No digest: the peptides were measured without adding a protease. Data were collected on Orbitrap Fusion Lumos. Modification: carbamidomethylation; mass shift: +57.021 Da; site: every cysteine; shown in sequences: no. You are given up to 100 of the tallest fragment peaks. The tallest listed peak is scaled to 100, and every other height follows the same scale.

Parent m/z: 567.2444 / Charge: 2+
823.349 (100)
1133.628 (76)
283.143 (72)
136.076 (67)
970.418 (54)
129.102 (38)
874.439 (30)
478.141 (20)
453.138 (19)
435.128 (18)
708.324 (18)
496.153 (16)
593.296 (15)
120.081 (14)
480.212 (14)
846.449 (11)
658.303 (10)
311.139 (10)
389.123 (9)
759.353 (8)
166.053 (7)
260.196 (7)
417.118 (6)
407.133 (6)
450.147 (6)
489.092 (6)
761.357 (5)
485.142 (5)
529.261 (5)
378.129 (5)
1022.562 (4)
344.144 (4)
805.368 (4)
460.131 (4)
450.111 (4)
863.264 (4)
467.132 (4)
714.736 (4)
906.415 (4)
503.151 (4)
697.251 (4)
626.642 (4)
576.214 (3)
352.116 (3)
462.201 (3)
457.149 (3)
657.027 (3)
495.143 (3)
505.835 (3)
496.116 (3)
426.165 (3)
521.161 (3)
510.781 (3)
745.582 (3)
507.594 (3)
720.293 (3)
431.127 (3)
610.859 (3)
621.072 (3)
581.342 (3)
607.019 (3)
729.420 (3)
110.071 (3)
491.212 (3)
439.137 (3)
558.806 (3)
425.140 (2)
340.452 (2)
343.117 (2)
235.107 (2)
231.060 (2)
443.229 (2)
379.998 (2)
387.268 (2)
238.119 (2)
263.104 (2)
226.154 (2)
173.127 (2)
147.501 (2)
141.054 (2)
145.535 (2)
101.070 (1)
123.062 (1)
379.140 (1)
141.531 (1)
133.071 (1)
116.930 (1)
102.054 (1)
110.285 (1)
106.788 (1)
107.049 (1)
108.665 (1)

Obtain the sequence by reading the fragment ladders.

Precursor at m/z 567.2444 and 2+, hence neutral mass 1132.474 Da.

y-ion series, C-terminus onward, starting at 19.018 (water plus a proton):
y1 166.053: +147.035 = M(+15.99)
y 352.116: +186.063 = a gap, perhaps W, or A + D, or E + G
y 480.212: +128.096 = K
y 593.296: +113.084 = L/I
y 708.324: +115.028 = D
y 823.349: +115.025 = D
y 970.418: +147.069 = F
Subtract the last y ion from the whole peptide (MH+): 163.06 = Y

b series, read from the N-terminus, beginning at a proton (1.007):
b2 311.139: +310.132 = a gap, perhaps F + Y
b3 426.165: +115.026 = D

These steps get as far as YFDDLK{186.063}M[Oxidation], leaving the gaps open. Any L could be I.

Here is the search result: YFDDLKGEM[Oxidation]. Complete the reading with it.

Gap 186.063 -> GE (186.064)
Total: 1132.475 Da calculated, 1132.474 Da from the precursor.

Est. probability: 0.99
Matched peaks:
823.349: y7+
283.143: a2+
136.076: imm. Y
970.418: y8+
708.324: y6+
593.296: y5+
120.081: imm. F
480.212: y4+
311.139: b2+
759.353: y7-CH4SO+
166.053: y1+
378.129: int FDD
344.144: int DDL
906.415: y8-CH4SO+
352.116: y3+
462.201: y4-H2O+
426.165: b3+
491.212: int FDDL
235.107: int FD-CO
231.060: int DD
263.104: int FD
102.054: imm. E